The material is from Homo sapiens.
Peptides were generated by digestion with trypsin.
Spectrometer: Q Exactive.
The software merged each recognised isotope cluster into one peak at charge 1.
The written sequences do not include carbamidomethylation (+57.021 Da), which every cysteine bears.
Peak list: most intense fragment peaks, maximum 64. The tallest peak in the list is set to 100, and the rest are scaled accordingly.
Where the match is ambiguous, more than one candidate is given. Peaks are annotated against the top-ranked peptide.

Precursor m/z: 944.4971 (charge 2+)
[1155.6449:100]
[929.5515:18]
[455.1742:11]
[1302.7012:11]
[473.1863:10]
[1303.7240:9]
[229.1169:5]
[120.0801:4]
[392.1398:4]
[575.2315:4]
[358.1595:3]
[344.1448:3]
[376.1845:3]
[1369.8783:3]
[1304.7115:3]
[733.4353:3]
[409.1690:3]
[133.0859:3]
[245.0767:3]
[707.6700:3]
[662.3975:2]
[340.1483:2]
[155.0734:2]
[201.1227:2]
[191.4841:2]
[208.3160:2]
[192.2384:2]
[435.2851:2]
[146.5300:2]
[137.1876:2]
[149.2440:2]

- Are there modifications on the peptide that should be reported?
  The answer is no.

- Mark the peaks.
  y5 (662.3975), y6 +A (733.4353), y8 +PV (929.5515), y10 +PE (1155.6449), y11 +F (1302.7012), b2 +ED (245.0767), b3 +L (358.1595), b4 +D (473.1863), b3-H2O (340.1483), b4-H2O (455.1742), int(DL-CO) (201.1227), int(DL) (229.1169), int(DLD) (344.1448), int(DIF) (376.1845), immonium F (120.0801)

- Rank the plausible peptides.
  EDLDIFPEPVAFLNLR, confident

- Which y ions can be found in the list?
  y5, y6, y8, y10 and y11.

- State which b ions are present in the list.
  b2, b3 and b4.

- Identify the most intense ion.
  The m/z 1155.6449 peak is y10, meaning the last 10 residues (PEPVAFLNLR), charge 1+.